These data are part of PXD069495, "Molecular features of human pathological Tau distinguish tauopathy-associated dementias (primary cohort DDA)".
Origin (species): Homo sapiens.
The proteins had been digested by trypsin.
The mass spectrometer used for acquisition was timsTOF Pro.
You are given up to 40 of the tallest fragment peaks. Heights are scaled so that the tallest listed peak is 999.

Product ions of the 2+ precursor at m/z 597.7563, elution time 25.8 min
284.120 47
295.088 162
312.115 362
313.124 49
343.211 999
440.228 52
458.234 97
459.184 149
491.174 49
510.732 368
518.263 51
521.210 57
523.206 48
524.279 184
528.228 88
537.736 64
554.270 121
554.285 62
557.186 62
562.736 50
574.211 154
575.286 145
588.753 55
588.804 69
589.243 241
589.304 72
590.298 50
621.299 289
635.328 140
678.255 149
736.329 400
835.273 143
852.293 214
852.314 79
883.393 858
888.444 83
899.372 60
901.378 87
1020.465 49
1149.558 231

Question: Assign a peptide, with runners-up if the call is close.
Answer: {"C[+71.0371]HFDYDPAR": "firm, 99%"}

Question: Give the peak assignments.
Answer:
mz,ion
284.12,a2
312.12,b2
343.21,y3
440.23,y4-18
458.23,y4
459.18,b3
510.73,y8^2
574.21,b4
588.75,p-18^2
589.24,p-17^2
621.30,y5
736.33,y6
852.29,b6
883.39,y7
1020.47,y8

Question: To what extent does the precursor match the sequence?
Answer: Calculation gives m/z 597.7535, hence an error of +4.7 ppm.

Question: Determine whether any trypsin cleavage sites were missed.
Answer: Count: 0.